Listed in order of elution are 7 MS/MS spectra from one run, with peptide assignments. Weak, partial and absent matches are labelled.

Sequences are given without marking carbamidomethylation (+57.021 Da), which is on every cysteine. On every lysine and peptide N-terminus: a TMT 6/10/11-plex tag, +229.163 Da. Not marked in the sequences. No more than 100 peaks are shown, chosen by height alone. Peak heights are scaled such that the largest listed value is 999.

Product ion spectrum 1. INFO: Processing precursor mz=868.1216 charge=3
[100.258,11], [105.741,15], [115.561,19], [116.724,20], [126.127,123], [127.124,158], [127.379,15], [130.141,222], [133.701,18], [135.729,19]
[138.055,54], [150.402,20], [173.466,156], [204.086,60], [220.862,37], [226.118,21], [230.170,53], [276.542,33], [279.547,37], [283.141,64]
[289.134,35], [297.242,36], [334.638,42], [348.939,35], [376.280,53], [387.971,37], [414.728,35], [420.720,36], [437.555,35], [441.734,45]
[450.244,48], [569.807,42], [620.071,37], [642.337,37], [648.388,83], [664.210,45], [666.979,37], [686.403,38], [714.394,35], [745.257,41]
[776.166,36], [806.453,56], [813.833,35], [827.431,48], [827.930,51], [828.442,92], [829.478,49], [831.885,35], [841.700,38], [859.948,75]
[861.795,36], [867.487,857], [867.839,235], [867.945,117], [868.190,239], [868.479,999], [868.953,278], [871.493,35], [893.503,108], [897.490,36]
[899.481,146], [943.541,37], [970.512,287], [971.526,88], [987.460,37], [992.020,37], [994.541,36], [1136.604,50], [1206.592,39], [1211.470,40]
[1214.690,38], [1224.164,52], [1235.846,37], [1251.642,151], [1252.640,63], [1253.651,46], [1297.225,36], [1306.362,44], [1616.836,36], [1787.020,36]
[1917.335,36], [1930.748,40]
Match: STPQANAAPANVN(+0.98)GSVSSAGQSK, good
Modified residues: deamidation on N13; From protein: Truncated hemoglobin 4 (THB4, R9RY64); Measured neutral mass: 2601.343 Da
Ion assignments:
- 376.28: y1 +K
- 648.39: y4 +GQS
- 806.45: y6 +SA
- 893.50: y7 +S
- 1136.60: y10 +GSV
- 1251.64: y11 +N(+0.98)
- 714.39: b5
- 828.44: b6 +N
- 899.48: b7 +A
- 970.51: b8 +A
- 686.40: a5
- 283.14: int PAN
- 230.17: cleaved tag
- 126.13: reporter
- 127.12: reporter
- 130.14: reporter
- 1252.64: y11 isotope
- 1253.65: y11 2nd isotope

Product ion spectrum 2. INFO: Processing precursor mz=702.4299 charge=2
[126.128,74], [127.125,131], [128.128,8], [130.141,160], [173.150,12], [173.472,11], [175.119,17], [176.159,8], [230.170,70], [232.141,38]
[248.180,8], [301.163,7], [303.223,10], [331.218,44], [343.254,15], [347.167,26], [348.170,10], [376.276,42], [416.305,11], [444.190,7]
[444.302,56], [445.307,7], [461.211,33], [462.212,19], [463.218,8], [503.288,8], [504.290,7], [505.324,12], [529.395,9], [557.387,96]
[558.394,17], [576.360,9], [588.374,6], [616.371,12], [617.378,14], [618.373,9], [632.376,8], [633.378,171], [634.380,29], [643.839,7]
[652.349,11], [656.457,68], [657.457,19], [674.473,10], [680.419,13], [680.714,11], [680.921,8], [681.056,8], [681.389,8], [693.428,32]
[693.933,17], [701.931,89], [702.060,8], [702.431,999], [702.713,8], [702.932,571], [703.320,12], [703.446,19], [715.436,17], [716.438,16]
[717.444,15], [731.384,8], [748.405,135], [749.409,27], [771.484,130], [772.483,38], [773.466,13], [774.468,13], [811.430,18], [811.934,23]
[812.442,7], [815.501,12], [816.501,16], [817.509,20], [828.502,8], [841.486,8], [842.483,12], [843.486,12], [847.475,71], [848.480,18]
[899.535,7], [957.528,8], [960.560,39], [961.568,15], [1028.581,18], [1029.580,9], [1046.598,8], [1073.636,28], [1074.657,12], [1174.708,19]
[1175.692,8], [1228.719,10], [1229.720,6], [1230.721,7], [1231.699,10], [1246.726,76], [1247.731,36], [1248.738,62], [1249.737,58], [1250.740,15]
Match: TLLVN(+0.98)GAEK, firm
Modified residues: deamidation on N5; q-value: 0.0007; From protein: Pherophorin domain-containing protein (CHLRE_02g081700v5, A0A2K3E0K4); Measured neutral mass: 1402.845 Da
Ion assignments:
- 376.28: y1 +K
- 505.32: y2 +E
- 576.36: y3 +A
- 633.38: y4 +G
- 748.41: y5 +N(+0.98)
- 847.48: y6 +V
- 960.56: y7 +L
- 1073.64: y8 +L
- 331.22: b1 +T
- 444.30: b2 +L
- 557.39: b3 +L
- 656.46: b4 +V
- 771.48: b5 +N(+0.98)
- 828.50: b6 +G
- 899.54: b7 +A
- 1028.58: b8 +E
- 731.38: y5-NH3
- 303.22: a1
- 416.31: a2
- 529.40: a3
- 693.43: parent-H2O++
- 702.43: parent++
- 230.17: cleaved tag
- 126.13: reporter
- 127.13: reporter
- 128.13: reporter
- 130.14: reporter
- 445.31: b2 isotope
- 558.39: b3 isotope
- 634.38: y4 isotope
- 657.46: b4 isotope
- 693.93: parent-H2O++ isotope
- 702.93: parent++ isotope
- 749.41: y5 isotope
- 772.48: b5 isotope
- 848.48: y6 isotope
- 961.57: y7 isotope
- 1029.58: b8 isotope

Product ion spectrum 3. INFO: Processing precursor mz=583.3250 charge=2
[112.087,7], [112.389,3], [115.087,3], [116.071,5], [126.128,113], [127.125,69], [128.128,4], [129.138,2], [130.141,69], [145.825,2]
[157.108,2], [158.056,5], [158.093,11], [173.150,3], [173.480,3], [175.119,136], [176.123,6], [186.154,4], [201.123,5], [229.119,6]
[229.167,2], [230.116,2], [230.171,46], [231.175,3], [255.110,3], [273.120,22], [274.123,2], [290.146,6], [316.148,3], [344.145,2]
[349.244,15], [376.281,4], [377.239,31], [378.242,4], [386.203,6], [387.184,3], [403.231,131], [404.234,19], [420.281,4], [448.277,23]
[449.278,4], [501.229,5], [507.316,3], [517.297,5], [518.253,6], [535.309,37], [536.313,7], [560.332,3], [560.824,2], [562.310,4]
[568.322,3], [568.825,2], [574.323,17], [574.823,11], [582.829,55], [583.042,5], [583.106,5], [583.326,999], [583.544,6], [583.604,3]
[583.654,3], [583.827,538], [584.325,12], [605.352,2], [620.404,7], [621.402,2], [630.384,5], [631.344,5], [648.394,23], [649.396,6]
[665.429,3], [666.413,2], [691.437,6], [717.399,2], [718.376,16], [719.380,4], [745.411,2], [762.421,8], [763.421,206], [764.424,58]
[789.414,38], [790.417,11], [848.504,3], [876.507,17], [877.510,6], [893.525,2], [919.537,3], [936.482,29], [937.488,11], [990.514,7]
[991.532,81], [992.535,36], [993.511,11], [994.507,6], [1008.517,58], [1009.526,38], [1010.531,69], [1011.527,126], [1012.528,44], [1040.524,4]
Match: FASIDIDR, firm
Modified residues: only the fixed ones; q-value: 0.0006; From protein: EF-hand domain-containing protein (CHLRE_03g200050v5, A8IXR0); Measured neutral mass: 1164.635 Da
Ion assignments:
- 175.12: y1 +R
- 290.15: y2 +D
- 403.23: y3 +I
- 518.25: y4 +D
- 631.34: y5 +I
- 718.38: y6 +S
- 789.41: y7 +A
- 377.24: b1 +F
- 448.28: b2 +A
- 535.31: b3 +S
- 648.39: b4 +I
- 763.42: b5 +D
- 876.51: b6 +I
- 991.53: b7 +D
- 157.11: y1-H2O
- 158.09: y1-NH3
- 273.12: y2-NH3
- 386.20: y3-NH3
- 501.23: y4-NH3
- 517.30: b3-H2O
- 630.38: b4-H2O
- 745.41: b5-H2O
- 349.24: a1
- 420.28: a2
- 507.32: a3
- 848.50: a6
- 574.32: parent-H2O++
- 583.33: parent++
- 201.12: int SI
- 229.12: int ID
- 344.15: int DID
- 112.09: immonium R-NH3
- 230.17: cleaved tag
- 126.13: reporter
- 127.13: reporter
- 128.13: reporter
- 129.14: reporter
- 130.14: reporter
- 176.12: y1 isotope
- 231.18: cleaved tag isotope
- 274.12: y2-NH3 isotope
- 378.24: b1 isotope
- 404.23: y3 isotope
- 449.28: b2 isotope
- 536.31: b3 isotope
- 574.82: parent-H2O++ isotope
- 649.40: b4 isotope
- 719.38: y6 isotope
- 764.42: b5 isotope
- 790.42: y7 isotope
- 877.51: b6 isotope
- 992.54: b7 isotope

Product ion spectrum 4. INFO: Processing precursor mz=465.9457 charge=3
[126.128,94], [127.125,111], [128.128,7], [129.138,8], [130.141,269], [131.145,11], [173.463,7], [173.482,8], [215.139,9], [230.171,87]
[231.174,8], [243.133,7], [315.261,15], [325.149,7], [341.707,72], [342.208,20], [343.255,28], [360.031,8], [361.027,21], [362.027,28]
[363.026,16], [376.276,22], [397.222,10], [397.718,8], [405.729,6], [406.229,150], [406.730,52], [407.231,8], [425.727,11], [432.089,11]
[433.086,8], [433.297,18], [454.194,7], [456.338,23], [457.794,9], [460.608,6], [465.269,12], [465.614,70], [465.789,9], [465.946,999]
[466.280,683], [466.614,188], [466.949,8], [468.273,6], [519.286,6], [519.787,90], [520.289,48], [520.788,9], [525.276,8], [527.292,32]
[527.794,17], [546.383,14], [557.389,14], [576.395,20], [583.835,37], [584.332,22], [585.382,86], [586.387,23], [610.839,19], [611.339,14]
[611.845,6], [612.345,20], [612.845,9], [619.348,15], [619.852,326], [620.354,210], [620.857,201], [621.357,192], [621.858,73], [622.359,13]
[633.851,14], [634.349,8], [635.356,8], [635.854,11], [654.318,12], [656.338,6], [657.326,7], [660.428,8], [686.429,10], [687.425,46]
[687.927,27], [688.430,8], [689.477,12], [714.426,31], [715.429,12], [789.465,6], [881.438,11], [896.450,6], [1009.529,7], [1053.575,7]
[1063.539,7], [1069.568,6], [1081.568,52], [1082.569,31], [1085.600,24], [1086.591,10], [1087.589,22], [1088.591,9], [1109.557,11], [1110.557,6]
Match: IIEENLGK with a sodium ion in place of a proton (+21.982 Da); the site is not settled, good
From protein: 60S ribosomal protein L7 (CHLRE_12g537800v5, A0A2K3D598); Measured neutral mass: 1394.815 Da
Ion assignments:
- 376.28: y1 +K
- 433.30: y2 +G
- 546.38: y3 +L
- 660.43: y4 +N
- 406.23: y5++ +E(+21.98)
- 1053.58: y7 +IE
- 527.29: y7++
- 343.26: b1 +I
- 456.34: b2 +I
- 585.38: b3 +E
- 397.22: y5-H2O++
- 397.72: y5-NH3++
- 315.26: a1
- 557.39: a3
- 465.95: parent+++
- 230.17: cleaved tag
- 126.13: reporter
- 127.13: reporter
- 128.13: reporter
- 129.14: reporter
- 130.14: reporter
- 131.15: reporter
- 231.17: cleaved tag isotope
- 406.73: y5++ isotope
- 407.23: y5++ 2nd isotope
- 466.28: parent+++ isotope
- 466.61: parent+++ 2nd isotope
- 466.95: parent+++ 3rd isotope
- 527.79: y7++ isotope
- 586.39: b3 isotope

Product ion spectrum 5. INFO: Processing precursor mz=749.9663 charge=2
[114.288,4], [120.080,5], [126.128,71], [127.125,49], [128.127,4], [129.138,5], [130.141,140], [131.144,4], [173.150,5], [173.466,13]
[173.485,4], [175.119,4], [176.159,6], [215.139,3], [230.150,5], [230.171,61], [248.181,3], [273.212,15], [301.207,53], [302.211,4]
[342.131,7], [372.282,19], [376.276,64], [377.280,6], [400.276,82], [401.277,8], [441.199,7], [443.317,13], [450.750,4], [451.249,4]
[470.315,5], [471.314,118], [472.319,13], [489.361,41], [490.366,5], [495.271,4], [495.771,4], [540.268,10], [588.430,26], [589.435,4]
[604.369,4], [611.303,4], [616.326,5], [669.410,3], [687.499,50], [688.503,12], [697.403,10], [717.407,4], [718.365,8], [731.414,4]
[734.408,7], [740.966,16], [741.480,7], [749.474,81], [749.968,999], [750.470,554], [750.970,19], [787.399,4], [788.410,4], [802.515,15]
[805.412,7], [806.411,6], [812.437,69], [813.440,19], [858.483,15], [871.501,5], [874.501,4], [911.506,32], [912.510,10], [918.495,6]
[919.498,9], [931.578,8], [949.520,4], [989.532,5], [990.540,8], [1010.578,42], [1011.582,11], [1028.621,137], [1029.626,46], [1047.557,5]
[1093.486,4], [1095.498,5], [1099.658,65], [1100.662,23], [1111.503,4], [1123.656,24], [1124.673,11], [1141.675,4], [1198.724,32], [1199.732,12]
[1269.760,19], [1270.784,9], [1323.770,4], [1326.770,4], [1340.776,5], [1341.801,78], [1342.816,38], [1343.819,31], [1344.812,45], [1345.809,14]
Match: AVAPEDVVIK, firm
Modified residues: only the fixed ones; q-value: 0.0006; From protein: 60S acidic ribosomal protein P0 (CHLRE_12g520500v5, A8J5Z0); Measured neutral mass: 1497.918 Da
Ion assignments:
- 376.28: y1 +K
- 489.36: y2 +I
- 588.43: y3 +V
- 687.50: y4 +V
- 931.58: y6 +ED
- 1028.62: y7 +P
- 1099.66: y8 +A
- 1198.72: y9 +V
- 301.21: b1 +A
- 400.28: b2 +V
- 471.31: b3 +A
- 697.40: b5 +PE
- 812.44: b6 +D
- 911.51: b7 +V
- 1010.58: b8 +V
- 1123.66: b9 +I
- 273.21: a1
- 372.28: a2
- 443.32: a3
- 740.97: parent-H2O++
- 749.97: parent++
- 342.13: int PED
- 441.20: int PEDV
- 540.27: int PEDVV
- 230.17: cleaved tag
- 126.13: reporter
- 127.13: reporter
- 128.13: reporter
- 129.14: reporter
- 130.14: reporter
- 131.14: reporter
- 302.21: b1 isotope
- 377.28: y1 isotope
- 401.28: b2 isotope
- 472.32: b3 isotope
- 490.37: y2 isotope
- 589.44: y3 isotope
- 688.50: y4 isotope
- 750.47: parent++ isotope
- 750.97: parent++ 2nd isotope
- 813.44: b6 isotope
- 912.51: b7 isotope
- 1011.58: b8 isotope
- 1029.63: y7 isotope
- 1100.66: y8 isotope
- 1199.73: y9 isotope

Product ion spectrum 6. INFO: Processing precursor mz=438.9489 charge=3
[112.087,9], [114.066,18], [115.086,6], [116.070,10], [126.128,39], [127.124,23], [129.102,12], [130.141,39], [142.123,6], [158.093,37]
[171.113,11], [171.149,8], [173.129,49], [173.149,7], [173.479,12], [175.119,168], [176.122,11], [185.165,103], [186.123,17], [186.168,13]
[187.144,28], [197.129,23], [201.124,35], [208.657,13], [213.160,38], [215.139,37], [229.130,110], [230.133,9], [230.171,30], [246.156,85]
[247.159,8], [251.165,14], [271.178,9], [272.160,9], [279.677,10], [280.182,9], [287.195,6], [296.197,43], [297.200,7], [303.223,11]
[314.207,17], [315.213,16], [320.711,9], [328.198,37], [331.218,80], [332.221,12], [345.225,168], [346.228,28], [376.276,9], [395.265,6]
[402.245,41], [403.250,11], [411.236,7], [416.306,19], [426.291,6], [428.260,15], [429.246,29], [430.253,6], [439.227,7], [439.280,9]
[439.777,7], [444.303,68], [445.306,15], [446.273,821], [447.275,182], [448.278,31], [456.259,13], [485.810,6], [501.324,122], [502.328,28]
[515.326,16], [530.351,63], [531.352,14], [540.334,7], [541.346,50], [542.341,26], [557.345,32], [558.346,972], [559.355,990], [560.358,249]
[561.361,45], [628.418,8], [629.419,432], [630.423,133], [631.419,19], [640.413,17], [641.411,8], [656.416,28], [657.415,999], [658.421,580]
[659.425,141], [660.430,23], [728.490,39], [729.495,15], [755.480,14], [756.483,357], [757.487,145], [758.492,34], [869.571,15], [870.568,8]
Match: TIGGVVITVAR, firm
Modified residues: only the fixed ones; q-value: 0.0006; From protein: Flagellar associated protein (CHLRE_12g544450v5, A0A2K3D6N5); Measured neutral mass: 1313.825 Da
Ion assignments:
- 175.12: y1 +R
- 246.16: y2 +A
- 345.23: y3 +V
- 446.27: y4 +T
- 559.36: y5 +I
- 280.18: y5++
- 331.22: b1 +T
- 444.30: b2 +I
- 501.32: b3 +G
- 558.35: b4 +G
- 657.42: b5 +V
- 756.48: b6 +V
- 869.57: b7 +I
- 158.09: y1-NH3
- 229.13: y2-NH3
- 328.20: y3-NH3
- 428.26: y4-H2O
- 429.25: y4-NH3
- 541.35: y5-H2O
- 271.18: y5-H2O++
- 640.41: y6-H2O
- 320.71: y6-H2O++
- 426.29: b2-H2O
- 540.33: b4-H2O
- 303.22: a1
- 416.31: a2
- 530.35: a4
- 629.42: a5
- 728.49: a6
- 171.11: int IG
- 173.13: int TV-CO
- 185.17: int VI-CO
- 187.14: int IT-CO
- 197.13: int IT-H2O
- 201.12: int TV
- 213.16: int VI
- 215.14: int IT
- 272.16: int TVA
- 296.20: int VIT-H2O
- 314.21: int VIT
- 112.09: immonium R-NH3
- 230.17: cleaved tag
- 126.13: reporter
- 127.12: reporter
- 130.14: reporter
- 176.12: y1 isotope
- 186.17: int VI-CO isotope
- 230.13: y2-NH3 isotope
- 247.16: y2 isotope
- 297.20: int VIT-H2O isotope
- 332.22: b1 isotope
- 346.23: y3 isotope
- 430.25: y4-NH3 isotope
- 445.31: b2 isotope
- 447.28: y4 isotope
- 448.28: y4 2nd isotope
- 502.33: b3 isotope
- 531.35: a4 isotope
- 560.36: y5 isotope
- 561.36: y5 2nd isotope
- 630.42: a5 isotope
- 641.41: y6-H2O isotope
- 658.42: b5 isotope
- 659.43: b5 2nd isotope
- 660.43: b5 3rd isotope
- 729.50: a6 isotope
- 757.49: b6 isotope
- 758.49: b6 2nd isotope
- 870.57: b7 isotope

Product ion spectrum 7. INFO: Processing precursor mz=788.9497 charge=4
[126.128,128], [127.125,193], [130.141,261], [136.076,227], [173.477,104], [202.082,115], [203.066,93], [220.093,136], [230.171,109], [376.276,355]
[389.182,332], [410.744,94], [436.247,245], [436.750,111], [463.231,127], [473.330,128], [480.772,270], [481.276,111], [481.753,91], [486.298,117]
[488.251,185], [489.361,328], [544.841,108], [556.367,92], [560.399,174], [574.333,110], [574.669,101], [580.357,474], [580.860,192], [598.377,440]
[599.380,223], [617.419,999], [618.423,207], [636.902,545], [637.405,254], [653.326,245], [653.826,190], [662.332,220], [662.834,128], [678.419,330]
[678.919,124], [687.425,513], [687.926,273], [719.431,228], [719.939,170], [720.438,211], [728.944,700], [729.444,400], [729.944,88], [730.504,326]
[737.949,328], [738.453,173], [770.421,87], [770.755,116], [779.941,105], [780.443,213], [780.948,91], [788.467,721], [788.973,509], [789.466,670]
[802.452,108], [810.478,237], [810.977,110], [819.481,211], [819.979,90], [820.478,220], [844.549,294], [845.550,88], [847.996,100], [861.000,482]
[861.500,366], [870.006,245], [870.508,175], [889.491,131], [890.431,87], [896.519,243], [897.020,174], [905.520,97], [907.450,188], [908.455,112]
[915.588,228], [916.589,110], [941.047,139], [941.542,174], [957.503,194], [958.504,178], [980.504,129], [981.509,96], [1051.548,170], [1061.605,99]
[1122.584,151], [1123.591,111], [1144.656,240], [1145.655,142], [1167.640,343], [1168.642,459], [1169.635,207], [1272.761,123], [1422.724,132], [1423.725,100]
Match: KDLTATALTTYTAAQN(+0.98)NANLGALK, fair / KDLTATALTTYTAAQNN(+0.98)ANLGALK, speculative
From protein: Uncharacterized protein (CHLRE_06g298500v5, A0A2K3DQR9); Measured neutral mass: 3151.770 Da
Ion assignments (best match):
- 376.28: y1 +K
- 489.36: y2 +L
- 560.40: y3 +A
- 617.42: y4 +G
- 730.50: y5 +L
- 844.55: y6 +N
- 915.59: y7 +A
- 1144.66: y9 +N(+0.98)N
- 544.84: b6++
- 580.36: b7++ +A
- 636.90: b8++ +L
- 687.43: b9++ +T
- 737.95: b10++ +T
- 819.48: b11++ +Y
- 870.01: b12++ +T
- 905.52: b13++ +A
- 941.05: b14++ +A
- 678.42: b9-H2O++
- 728.94: b10-H2O++
- 810.48: b11-H2O++
- 861.00: b12-H2O++
- 896.52: b13-H2O++
- 136.08: immonium Y
- 230.17: cleaved tag
- 126.13: reporter
- 127.13: reporter
- 130.14: reporter
- 580.86: b7++ isotope
- 618.42: y4 isotope
- 637.41: b8++ isotope
- 678.92: b9-H2O++ isotope
- 687.93: b9++ isotope
- 729.44: b10-H2O++ isotope
- 729.94: b10-H2O++ 2nd isotope
- 738.45: b10++ isotope
- 810.98: b11-H2O++ isotope
- 819.98: b11++ isotope
- 845.55: y6 isotope
- 861.50: b12-H2O++ isotope
- 870.51: b12++ isotope
- 897.02: b13-H2O++ isotope
- 916.59: y7 isotope
- 941.54: b14++ isotope
- 1145.66: y9 isotope

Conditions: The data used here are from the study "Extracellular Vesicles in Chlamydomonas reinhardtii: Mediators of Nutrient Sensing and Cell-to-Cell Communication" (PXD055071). The sample is from Chlamydomonas reinhardtii. Conditions of this sample: material: extracellular vesicles from culture medium. The digest was prepared with trypsin. The spectra come from Orbitrap Fusion, and fragmentation was by HCD.